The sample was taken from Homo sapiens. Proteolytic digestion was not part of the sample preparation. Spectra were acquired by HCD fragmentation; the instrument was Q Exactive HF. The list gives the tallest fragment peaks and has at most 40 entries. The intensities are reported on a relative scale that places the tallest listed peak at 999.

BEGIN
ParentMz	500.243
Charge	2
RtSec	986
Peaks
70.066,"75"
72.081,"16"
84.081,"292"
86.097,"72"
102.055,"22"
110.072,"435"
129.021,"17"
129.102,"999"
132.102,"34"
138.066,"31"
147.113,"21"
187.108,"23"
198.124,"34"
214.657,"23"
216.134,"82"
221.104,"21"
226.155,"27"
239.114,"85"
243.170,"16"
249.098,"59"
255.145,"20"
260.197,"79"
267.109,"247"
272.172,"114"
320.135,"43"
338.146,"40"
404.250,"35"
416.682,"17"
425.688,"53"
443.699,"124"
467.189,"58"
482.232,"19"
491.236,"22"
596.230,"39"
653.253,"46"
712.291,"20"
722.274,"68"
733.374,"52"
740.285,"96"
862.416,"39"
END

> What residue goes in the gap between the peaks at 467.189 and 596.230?
The residue mass of glutamate (E) is 129.043, which matches the gap of 129.041.

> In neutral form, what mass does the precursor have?
998.471 Da, calculated as (m/z − 1.00728) × 2.

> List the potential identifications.
  HEAEEGSKL	very high, 99%

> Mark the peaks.
immonium H at 110.07 | immonium K-NH3 at 84.08 | b2 at 267.11 | b7 at 740.29 | a2 at 239.11 | int SK at 216.13 | y2 at 260.20 | immonium L/I at 86.10 | b7-H2O at 722.27 | b2-H2O at 249.10 | b4 at 467.19 | b8-H2O++ at 425.69 | y7 at 733.37 | b6 at 653.25 | b3-H2O at 320.14 | b3 at 338.15 | y8 at 862.42 | b5 at 596.23 | y4 at 404.25 | y1 at 132.10 | int SK-H2O at 198.12 | precursor-H2O++ at 491.24 | immonium E at 102.06 | a7 at 712.29 | y2-NH3 at 243.17

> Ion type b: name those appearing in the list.
b2, b3, b4, b5, b6 and b7.

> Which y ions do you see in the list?
y1, y2, y4, y7 and y8.

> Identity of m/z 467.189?
The peak at m/z 467.189 is b4: the first 4 residues (HEAE), charge 1+.

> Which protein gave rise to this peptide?
TBC1 domain family member 14 (TBC1D14, Q9P2M4), residues 221 to 229.